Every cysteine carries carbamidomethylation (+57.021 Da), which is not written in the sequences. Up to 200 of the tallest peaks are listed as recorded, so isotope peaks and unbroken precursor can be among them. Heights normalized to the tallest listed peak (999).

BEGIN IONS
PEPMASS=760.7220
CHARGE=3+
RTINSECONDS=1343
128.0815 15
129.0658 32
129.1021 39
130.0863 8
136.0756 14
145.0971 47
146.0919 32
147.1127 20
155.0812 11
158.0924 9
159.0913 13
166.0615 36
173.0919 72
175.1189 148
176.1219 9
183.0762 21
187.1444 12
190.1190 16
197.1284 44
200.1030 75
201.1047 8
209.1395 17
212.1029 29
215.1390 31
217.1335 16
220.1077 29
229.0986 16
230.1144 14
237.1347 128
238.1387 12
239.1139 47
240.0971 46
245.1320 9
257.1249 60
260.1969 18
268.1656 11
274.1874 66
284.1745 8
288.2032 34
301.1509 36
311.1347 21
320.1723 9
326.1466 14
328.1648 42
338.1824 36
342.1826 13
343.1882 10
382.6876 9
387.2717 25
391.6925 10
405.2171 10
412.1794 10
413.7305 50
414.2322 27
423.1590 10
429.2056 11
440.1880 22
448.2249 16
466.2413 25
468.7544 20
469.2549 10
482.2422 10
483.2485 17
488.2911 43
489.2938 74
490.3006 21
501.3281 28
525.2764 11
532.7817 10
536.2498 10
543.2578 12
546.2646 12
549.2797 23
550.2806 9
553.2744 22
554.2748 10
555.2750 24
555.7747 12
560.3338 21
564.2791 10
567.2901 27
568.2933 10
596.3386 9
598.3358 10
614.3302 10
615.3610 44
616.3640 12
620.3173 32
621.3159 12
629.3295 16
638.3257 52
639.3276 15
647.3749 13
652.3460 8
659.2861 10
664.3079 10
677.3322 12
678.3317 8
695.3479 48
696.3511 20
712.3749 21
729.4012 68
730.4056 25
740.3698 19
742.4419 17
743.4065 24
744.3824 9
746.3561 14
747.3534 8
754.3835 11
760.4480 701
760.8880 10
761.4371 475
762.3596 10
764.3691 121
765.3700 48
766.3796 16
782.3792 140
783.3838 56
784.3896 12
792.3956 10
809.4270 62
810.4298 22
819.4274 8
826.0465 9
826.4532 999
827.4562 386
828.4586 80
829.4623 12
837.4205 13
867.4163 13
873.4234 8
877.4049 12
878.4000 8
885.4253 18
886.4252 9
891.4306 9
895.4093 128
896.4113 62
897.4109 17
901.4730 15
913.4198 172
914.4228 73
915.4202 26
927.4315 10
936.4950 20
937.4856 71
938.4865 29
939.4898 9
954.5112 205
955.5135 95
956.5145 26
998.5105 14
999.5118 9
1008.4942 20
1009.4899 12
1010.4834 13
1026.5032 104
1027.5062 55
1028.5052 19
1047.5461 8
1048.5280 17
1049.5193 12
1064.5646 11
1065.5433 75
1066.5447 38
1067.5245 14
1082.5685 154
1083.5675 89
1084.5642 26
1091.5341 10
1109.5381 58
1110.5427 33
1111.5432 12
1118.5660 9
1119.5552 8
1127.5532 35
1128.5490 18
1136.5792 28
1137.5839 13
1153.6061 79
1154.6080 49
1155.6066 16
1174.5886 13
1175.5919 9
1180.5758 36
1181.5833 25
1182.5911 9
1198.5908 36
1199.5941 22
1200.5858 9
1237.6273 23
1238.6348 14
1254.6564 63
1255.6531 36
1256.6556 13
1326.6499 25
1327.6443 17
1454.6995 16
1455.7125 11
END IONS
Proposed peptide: VHTQTAGSMLTAQQPNNNIVR
Reliability: 99%
Error: +0.0 ppm; Share of listed intensity explained: 71%; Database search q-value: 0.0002; Precursor neutral mass: 2279.144 Da; Stretches of unproven order: V1-H2
Peak identities: 129.07: int AG | 145.10: int TA-CO | 155.08: int TA-H2O | 158.09: y1-NH3 | 173.09: int TA | 175.12: y1 | 176.12: y1 isotope | 187.14: int LT-CO | 197.13: int LT-H2O | 200.10: int AQ | 201.10: int AQ isotope | 209.14: a2 | 212.10: int PN | 215.14: int LT | 230.11: int TQ | 237.13: b2 | 238.14: b2 isotope | 239.11: int HT | 245.13: int ML | 257.12: int QQ | 274.19: y2 | 301.15: int QTA | 320.17: b3-H2O | 326.15: int PNN | 338.18: b3 | 382.69: b8-H2O++ | 387.27: y3 | 391.69: b8++ | 405.22: y7-NH3++ | 413.73: y7++ | 414.23: int LTAQ | 440.19: int PNNN | 466.24: b4 | 549.28: b5-H2O | 550.28: b5-H2O isotope | 553.27: int PNNNI | 554.27: int PNNNI isotope | 555.28: b11-H2O++ | 555.77: b11-H2O++ isotope | 564.28: b11++ | 567.29: b5 | 568.29: b5 isotope | 598.34: y5-NH3 | 615.36: y5 | 616.36: y5 isotope | 620.32: b6-H2O | 621.32: b6-H2O isotope | 638.33: b6 | 639.33: b6 isotope | 652.35: int PNNNIV | 677.33: b7-H2O | 678.33: b7-H2O isotope | 695.35: b7 | 696.35: b7 isotope | 712.37: y6-NH3 | 729.40: y6 | 730.41: y6 isotope | 754.38: a8 | 764.37: b8-H2O | 765.37: b8-H2O isotope | 766.38: b8-H2O 2nd isotope | 782.38: b8 | 783.38: b8 isotope | 784.39: b8 2nd isotope | 809.43: y7-NH3 | 810.43: y7-NH3 isotope | 826.45: y7 | 827.46: y7 isotope | 828.46: y7 2nd isotope | 829.46: y7 3rd isotope | 885.43: a9 | 886.43: a9 isotope | 895.41: b9-H2O | 896.41: b9-H2O isotope | 897.41: b9-H2O 2nd isotope | 913.42: b9 | 914.42: b9 isotope | 915.42: b9 2nd isotope | 937.49: y8-NH3 | 938.49: y8-NH3 isotope | 939.49: y8-NH3 2nd isotope | 954.51: y8 | 955.51: y8 isotope | 956.51: y8 2nd isotope | 998.51: a10 | 999.51: a10 isotope | 1008.49: b10-H2O | 1009.49: b10-H2O isotope | 1026.50: b10 | 1027.51: b10 isotope | 1028.51: b10 2nd isotope | 1065.54: y9-NH3 | 1066.54: y9-NH3 isotope | 1082.57: y9 | 1083.57: y9 isotope | 1084.56: y9 2nd isotope | 1109.54: b11-H2O | 1110.54: b11-H2O isotope | 1111.54: b11-H2O 2nd isotope | 1127.55: b11 | 1128.55: b11 isotope | 1136.58: y10-NH3 | 1137.58: y10-NH3 isotope | 1153.61: y10 | 1154.61: y10 isotope | 1155.61: y10 2nd isotope | 1180.58: b12-H2O | 1181.58: b12-H2O isotope | 1182.59: b12-H2O 2nd isotope | 1198.59: b12 | 1199.59: b12 isotope | 1237.63: y11-NH3 | 1238.63: y11-NH3 isotope | 1254.66: y11 | 1255.65: y11 isotope | 1256.66: y11 2nd isotope | 1326.65: b13 | 1327.64: b13 isotope | 1454.70: b14 | 1455.71: b14 isotope

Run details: The protein sample was treated with trypsin for digestion. MS2 spectra: HCD, acquired on Q Exactive HF.